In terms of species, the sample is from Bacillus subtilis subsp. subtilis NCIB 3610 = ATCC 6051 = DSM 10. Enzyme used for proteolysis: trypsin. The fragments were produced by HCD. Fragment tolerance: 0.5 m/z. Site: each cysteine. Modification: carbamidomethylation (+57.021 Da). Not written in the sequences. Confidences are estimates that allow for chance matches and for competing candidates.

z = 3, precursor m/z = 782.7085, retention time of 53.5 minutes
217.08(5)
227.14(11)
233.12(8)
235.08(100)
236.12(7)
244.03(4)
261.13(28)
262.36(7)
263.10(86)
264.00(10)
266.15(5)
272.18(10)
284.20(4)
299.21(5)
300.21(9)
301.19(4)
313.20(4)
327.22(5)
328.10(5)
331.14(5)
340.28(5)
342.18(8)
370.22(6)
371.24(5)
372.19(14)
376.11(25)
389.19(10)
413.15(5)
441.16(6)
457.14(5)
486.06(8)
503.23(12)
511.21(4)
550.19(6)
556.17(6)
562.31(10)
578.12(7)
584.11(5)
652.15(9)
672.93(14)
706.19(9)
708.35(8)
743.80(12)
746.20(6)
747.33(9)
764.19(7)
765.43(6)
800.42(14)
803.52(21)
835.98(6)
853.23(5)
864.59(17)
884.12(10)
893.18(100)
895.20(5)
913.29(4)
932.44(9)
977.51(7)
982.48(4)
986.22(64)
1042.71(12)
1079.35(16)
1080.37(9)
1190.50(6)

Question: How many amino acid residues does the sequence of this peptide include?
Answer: 22 residues long.

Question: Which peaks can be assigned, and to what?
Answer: 261.13 -> y3+, 389.19 -> y4+, 503.23 -> y5+, 746.20 -> y7+, 803.52 -> y8+, 932.44 -> y9+, 1079.35 -> y10+, 672.93 -> y12++, 743.80 -> y14++, 800.42 -> y15++, 835.98 -> y16++, 864.59 -> y17++, 893.18 -> y18++, 986.22 -> y19++, 1042.71 -> y20++, 263.10 -> b2+, 376.11 -> b3+, 562.31 -> b4+, 747.33 -> b7+, 372.19 -> y4-NH3+, 1190.50 -> y11-NH3+, 884.12 -> y18-H2O++, 235.08 -> a2+, 1080.37 -> y10+ iso1

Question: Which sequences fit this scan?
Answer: DFLWGGALAAHQFEGGWNQGGK
Reliability: secure

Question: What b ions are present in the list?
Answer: b2, b3, b4 and b7.

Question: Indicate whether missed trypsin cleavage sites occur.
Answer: No.

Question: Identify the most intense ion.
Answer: The m/z 235.08 peak is a2+, meaning the first 2 residues (DF), charge 1+, minus CO.